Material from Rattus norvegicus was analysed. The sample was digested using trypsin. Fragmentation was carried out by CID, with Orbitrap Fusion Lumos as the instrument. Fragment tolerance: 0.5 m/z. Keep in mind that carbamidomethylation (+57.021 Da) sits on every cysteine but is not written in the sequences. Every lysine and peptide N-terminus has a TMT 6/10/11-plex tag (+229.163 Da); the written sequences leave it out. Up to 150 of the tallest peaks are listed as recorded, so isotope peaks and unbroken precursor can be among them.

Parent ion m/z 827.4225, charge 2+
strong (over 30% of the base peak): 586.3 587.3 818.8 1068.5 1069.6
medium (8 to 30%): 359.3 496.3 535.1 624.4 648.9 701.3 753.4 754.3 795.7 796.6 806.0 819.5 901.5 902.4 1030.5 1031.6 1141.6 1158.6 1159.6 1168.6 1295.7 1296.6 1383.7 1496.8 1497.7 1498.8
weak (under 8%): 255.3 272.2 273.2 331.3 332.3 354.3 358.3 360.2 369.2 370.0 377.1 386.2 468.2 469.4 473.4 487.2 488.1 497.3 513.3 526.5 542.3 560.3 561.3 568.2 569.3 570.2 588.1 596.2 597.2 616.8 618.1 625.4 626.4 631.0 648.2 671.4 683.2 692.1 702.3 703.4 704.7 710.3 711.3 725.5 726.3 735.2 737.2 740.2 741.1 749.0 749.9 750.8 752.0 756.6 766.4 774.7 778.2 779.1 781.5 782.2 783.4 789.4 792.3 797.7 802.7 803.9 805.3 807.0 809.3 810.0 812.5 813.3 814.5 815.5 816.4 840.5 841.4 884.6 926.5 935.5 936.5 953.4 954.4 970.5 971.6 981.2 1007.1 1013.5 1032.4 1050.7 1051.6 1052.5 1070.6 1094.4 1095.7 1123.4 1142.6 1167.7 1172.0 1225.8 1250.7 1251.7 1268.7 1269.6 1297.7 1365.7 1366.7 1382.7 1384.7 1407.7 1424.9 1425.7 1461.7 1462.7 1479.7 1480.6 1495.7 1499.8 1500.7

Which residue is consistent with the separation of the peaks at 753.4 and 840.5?
The step is 87.1; serine (S) has residue mass 87.0 and matches it.

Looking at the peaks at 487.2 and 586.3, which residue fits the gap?
Delta = 99.1; match: valine (V) (residue mass 99.1).

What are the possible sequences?
* EHQESLDVTNPR - confident

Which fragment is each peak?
[(586.3, "y5"), (1068.5, "b7"), (587.3, "y5 iso1"), (818.8, "prec-18^2"), (901.5, "y8"), (753.4, "b4"), (359.3, "b1"), (496.3, "b2"), (1295.7, "y11"), (624.4, "b3"), (1030.5, "y9"), (1141.6, "y10-17"), (1158.6, "y10"), (701.3, "y6"), (1142.6, "y10-17 iso1"), (272.2, "y2"), (1167.7, "b8"), (1382.7, "b10"), (625.4, "b3 iso1"), (487.2, "y4"), (497.3, "b2 iso1"), (331.3, "a1"), (953.4, "b6"), (840.5, "b5"), (1251.7, "b9-17"), (1051.6, "b7-17"), (814.5, "y7"), (1013.5, "y9-17"), (369.2, "y3-17"), (1461.7, "b11-18"), (1250.7, "b9-18"), (935.5, "b6-18"), (1480.6, "b11 iso1"), (360.2, "b1 iso1"), (1365.7, "b10-17"), (1479.7, "b11"), (1268.7, "b9"), (386.2, "y3"), (1052.5, "b7-17 iso1")]

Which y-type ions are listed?
y2, y3, y4, y5, y6, y7, y8, y9, y10 and y11.

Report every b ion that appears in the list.
b1, b2, b3, b4, b5, b6, b7, b8, b9, b10 and b11.

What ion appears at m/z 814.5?
The peak at m/z 814.5 is y7: the last 7 residues (LDVTNPR), charge 1+.

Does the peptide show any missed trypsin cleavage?
Missed cleavages: none.